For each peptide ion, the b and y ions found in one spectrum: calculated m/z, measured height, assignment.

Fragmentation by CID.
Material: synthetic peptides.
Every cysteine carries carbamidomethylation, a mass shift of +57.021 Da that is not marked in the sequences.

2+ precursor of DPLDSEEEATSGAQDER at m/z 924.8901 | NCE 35
304.162, 16 y2
326.171, 8 b3
419.188, 14 y3
432.196, 1 y8++
441.198, 13 b4
528.230, 6 b5
532.236, 2 y10++
547.247, 24 y4
618.284, 18 y5
657.273, 16 b6
661.279, 3 y12++
675.306, 89 y6
704.795, 2 y13++
762.308, 100 y14++
762.338, 100 y7
786.315, 33 b7
818.850, 4 y15++
863.385, 91 y8
867.377, 10 y16++
934.422, 52 y9
986.395, 62 b9
1063.465, 40 y10
1087.443, 57 b10
1174.475, 32 b11
1192.508, 31 y11
1231.496, 8 b12
1302.533, 23 b13
1321.550, 15 y12
1408.582, 24 y13
1430.592, 13 b14
1523.609, 14 y14
1545.619, 10 b15
1636.693, 1 y15
1674.661, 5 b16

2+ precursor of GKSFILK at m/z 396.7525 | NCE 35
147.113, 7 y1
186.124, 19 b2
260.197, 6 y2
273.156, 2 b3
304.194, 1 y5++
323.700, 1 b6++
368.242, 11 y6++
373.281, 3 y3
420.224, 1 b4
520.349, 9 y4
533.308, 5 b5
607.381, 100 y5
646.392, 21 b6
735.476, 1 y6

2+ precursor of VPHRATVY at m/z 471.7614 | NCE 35
182.081, 5 y1
197.128, 3 b2
245.648, 1 b4++
281.150, 3 y2
281.166, 3 b5++
305.171, 1 y5++
334.187, 1 b3
373.701, 100 y6++
381.224, 22 b7++
422.227, 54 y7++
453.234, 1 y4
490.288, 1 b4
561.326, 1 b5
609.336, 4 y5
662.373, 6 b6
746.394, 11 y6
761.442, 6 b7
843.447, 2 y7

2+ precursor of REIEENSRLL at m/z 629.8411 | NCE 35
245.186, 4 y2
286.151, 8 b2
329.164, 1 b5++
366.206, 1 y6++
386.185, 1 b6++
399.235, 9 b3
401.287, 2 y3
429.701, 5 b7++
430.727, 1 y7++
487.269, 2 y8++
488.319, 6 y4
507.752, 100 b8++
528.278, 38 b4
564.294, 12 b9++
602.362, 31 y5
657.320, 33 b5
731.405, 29 y6
771.363, 17 b6
858.395, 12 b7
860.447, 11 y7
973.531, 21 y8
1014.496, 1 b8
1102.574, 14 y9
1127.580, 1 b9

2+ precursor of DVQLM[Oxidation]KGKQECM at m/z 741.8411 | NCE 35
215.103, 2 b2
310.089, 16 y2
343.161, 27 b3
366.191, 2 b6++
439.132, 7 y3
456.245, 15 b4
514.222, 5 y8++
522.779, 3 b9++
567.190, 9 y4
570.764, 5 y9++
587.300, 12 b10++
603.281, 18 b5
634.793, 39 y10++
667.316, 59 b11++
684.328, 100 y11++
695.285, 11 y5
731.376, 10 b6
752.307, 23 y6
788.397, 6 b7
880.402, 27 y7
916.492, 21 b8
1027.437, 30 y8
1044.551, 15 b9
1140.521, 17 y9
1173.593, 23 b10
1268.580, 2 y10

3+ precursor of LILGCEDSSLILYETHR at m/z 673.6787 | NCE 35
227.175, 5 b2
312.178, 1 y2
340.259, 2 b3
353.169, 1 y5++
397.281, 1 b4
413.226, 1 y3
522.795, 1 y8++
542.268, 2 y4
557.312, 1 b5
566.311, 1 y9++
667.341, 1 y11++
686.354, 1 b6
705.331, 2 y5
731.862, 3 y12++
801.381, 1 b7
811.878, 6 y13++
818.416, 1 y6
840.388, 33 y14++
896.930, 100 y15++
922.959, 1 b16++
931.500, 1 y7
953.472, 2 y16++
975.445, 1 b9
1044.584, 1 y8
1088.529, 1 b10
1131.616, 1 y9
1201.613, 1 b11
1218.648, 1 y10
1314.697, 1 b12
1333.675, 1 y11
1462.717, 1 y12